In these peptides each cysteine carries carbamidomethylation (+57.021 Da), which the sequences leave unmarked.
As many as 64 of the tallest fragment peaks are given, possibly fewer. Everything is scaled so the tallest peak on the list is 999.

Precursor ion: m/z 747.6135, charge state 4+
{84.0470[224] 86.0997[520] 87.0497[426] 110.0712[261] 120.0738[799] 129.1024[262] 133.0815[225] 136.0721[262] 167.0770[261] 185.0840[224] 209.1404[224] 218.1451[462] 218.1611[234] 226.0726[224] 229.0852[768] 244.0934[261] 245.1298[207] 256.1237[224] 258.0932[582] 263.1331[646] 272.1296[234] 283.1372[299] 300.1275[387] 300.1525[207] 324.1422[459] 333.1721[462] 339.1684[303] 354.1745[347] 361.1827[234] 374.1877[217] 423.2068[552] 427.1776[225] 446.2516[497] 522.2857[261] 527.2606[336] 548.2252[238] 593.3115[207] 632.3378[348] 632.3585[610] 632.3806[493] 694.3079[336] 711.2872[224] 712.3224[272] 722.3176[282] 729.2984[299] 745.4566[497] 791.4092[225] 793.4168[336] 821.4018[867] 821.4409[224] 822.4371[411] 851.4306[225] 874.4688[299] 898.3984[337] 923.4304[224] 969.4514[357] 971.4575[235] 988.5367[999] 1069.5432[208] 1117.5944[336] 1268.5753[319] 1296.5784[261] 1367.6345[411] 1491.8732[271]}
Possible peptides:
#1 GGNAVWHVPCFAAFPSATENELSVLDAK 0.90
Monoisotopic mass: 2986.4283 Da
Precursor mass error: -1.2 ppm
Bond coverage: 9 of 27
Source protein: NADP-specific glutamate dehydrogenase (gdhA, P55990)
Residues: 307-334
Protein's organism: Helicobacter pylori
Order taken from the database: G1-A4, V5-V8, P9-A12, F14-T18, N20-E21, S23-L25, D26-K28
Ion assignments: 333.1721 -> y3; 632.3585 -> y6; 745.4566 -> y7; 988.5367 -> y9; 1117.5944 -> y10; 300.1275 -> b4; 821.4018 -> b8; 1296.5784 -> b12; 1367.6345 -> b13; 129.1024 -> y1-H2O; 300.1525 -> int(LDA); 110.0712 -> immonium H

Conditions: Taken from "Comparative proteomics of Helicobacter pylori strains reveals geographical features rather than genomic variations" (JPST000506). The sample: organism: Helicobacter pylori. Proteins were digested with trypsin.